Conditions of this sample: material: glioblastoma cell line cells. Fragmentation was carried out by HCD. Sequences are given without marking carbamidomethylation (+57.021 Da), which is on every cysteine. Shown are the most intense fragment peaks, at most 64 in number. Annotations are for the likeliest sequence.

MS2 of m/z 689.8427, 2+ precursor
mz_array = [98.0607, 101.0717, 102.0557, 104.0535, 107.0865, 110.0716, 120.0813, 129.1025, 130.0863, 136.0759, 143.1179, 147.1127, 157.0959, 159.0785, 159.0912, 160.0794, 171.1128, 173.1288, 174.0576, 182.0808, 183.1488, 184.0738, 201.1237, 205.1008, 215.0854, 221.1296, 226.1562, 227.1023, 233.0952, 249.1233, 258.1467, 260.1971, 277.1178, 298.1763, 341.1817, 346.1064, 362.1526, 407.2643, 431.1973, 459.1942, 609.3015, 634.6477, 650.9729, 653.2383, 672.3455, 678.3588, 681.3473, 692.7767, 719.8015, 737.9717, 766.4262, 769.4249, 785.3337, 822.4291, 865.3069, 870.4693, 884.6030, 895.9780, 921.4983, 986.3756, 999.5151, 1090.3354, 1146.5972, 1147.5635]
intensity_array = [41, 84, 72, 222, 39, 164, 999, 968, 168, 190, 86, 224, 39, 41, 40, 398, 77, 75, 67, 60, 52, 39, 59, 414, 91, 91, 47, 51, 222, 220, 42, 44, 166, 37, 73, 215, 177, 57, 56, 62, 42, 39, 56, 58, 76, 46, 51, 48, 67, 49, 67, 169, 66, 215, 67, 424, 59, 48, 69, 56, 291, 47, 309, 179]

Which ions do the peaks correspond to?
147.1127 → y1 +K
260.1971 → y2 +L
407.2643 → y3 +F
769.4249 → y6 +SFQ
870.4693 → y7 +T
999.5151 → y8 +E
233.0952 → b2 +MT
129.1025 → y1-H2O
130.0863 → y1-NH3
215.0854 → b2-H2O
362.1526 → b3-H2O
205.1008 → a2
221.1296 → internal TF-CO
249.1233 → internal TF
277.1178 → internal FE
101.0717 → Q immonium
102.0557 → E immonium
104.0535 → M immonium
120.0813 → F immonium

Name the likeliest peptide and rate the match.
MTFETSFQFLK (prob. 0.99)

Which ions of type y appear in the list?
y1, y2, y3, y6, y7 and y8.

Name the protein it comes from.
DNA-directed RNA polymerase I subunit RPA1 (POLR1A, O95602), residues 1672 to 1682.

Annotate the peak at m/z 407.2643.
The ion at m/z 407.2643 is y3, corresponding to the last 3 residues (FLK), charge 1+.